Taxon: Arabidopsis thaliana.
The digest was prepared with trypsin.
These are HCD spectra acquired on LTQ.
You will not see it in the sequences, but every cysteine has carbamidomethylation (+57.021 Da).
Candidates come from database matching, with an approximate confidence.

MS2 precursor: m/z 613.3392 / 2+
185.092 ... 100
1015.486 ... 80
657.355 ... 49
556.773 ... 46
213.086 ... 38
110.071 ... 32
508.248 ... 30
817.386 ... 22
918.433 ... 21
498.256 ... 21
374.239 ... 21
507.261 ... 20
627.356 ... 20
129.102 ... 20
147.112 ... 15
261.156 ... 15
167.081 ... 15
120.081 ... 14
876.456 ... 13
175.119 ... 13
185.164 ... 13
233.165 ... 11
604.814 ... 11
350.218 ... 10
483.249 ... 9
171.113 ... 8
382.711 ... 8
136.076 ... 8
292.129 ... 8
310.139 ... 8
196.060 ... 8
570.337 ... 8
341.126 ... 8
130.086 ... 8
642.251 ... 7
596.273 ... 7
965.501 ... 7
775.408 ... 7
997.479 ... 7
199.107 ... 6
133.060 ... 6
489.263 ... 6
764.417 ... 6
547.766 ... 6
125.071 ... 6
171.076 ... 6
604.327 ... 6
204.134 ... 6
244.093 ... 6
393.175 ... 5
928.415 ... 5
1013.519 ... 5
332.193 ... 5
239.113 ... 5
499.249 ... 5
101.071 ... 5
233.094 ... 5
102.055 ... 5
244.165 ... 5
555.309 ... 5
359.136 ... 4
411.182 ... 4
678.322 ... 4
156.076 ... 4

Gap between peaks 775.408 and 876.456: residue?
Observed 101.048, residue mass 101.048, matched to threonine (T).

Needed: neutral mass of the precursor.
1224.664 Da, the result of (m/z minus 1.00728) times 2.

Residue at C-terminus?
Lysine, written K.

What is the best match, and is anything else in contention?
  VIHTSVWAGQK (99%)

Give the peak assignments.
mz,ion
101.071,imm(Q)
110.071,imm(H)
129.102,y1-H2O
130.086,y1-NH3
147.112,y1
185.164,a2
332.193,y3
350.218,b3
498.256,y9-H2O(2+)
507.261,y9(2+)
604.327,precursor-H2O(2+)
775.408,y7
876.456,y8
1013.519,y9

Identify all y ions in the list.
y1, y3, y7, y8 and y9.